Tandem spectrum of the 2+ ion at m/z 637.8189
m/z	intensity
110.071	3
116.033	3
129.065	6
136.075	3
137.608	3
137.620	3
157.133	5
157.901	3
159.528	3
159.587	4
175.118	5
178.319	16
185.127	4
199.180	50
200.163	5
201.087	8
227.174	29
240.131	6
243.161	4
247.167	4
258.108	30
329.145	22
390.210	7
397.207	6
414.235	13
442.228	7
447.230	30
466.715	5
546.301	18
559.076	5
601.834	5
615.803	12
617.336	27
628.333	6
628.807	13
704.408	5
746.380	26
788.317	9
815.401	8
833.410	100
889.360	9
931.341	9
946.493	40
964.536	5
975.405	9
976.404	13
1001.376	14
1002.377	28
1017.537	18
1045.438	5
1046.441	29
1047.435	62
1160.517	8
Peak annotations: b2 at 129.065 | internal-AL-CO at 157.133 | y1 at 175.118 | internal-AL at 185.127 | internal-EA at 201.087 | b3 at 258.108 | b4 at 329.145 | y4 at 390.210 | a5 at 414.235 | b5 at 442.228 | y5 at 447.230 | y6 at 546.301 | y7 at 617.336 | y8 at 746.380 | y9-H2O at 815.401 | y9 at 833.410 | y10 at 946.493 | y11 at 1017.537
Rank 1: AGEALSEAVGGASR
Confidence in the match: 99%
Mods: none
Formula: C51H87N17O21
Precursor error: -2.3 ppm
Matched intensity: 49%
Bonds covered: 10 of 13
Source protein: Uncharacterized protein (FGENESH: predicted gene_6.230, A0A0K3CFU9)
Protein positions: 198-211
Observed mass: 1273.623 Da

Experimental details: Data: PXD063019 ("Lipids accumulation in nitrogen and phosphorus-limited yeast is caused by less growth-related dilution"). The study's record names Yarrowia lipolytica and Rhodotorula toruloides. The sample: strain: IFO0880; material: cells; method: label-free data-dependent acquisition, Orbitrap Fusion Lumos. Digested with trypsin. The data were collected using HCD fragmentation.